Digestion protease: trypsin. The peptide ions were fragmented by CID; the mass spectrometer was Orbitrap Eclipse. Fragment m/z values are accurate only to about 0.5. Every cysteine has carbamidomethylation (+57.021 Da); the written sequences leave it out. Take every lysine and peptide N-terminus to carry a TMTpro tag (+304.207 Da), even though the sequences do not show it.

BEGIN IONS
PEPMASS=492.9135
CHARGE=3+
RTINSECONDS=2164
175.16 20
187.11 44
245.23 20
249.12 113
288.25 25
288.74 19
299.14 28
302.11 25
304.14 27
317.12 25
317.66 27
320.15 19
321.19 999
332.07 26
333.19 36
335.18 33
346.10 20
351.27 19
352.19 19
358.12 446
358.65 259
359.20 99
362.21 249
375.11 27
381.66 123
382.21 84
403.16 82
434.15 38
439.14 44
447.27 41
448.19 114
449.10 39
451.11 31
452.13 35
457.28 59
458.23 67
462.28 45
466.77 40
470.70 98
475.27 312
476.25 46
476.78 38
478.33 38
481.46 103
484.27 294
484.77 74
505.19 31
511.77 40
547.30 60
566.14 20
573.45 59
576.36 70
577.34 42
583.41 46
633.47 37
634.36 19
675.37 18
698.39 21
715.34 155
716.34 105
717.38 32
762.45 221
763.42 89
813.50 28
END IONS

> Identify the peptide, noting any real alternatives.
AEAGEPDADAAR (0.98)

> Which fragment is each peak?
y1 at 175.16, y3 at 317.12, y7 at 715.34, y7 2+ at 358.12, b2 at 505.19, b3 at 576.36, b4 at 633.47, b5 at 762.45, b4 M+1 at 634.36, b5 M+1 at 763.42

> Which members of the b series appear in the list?
b2, b3, b4 and b5.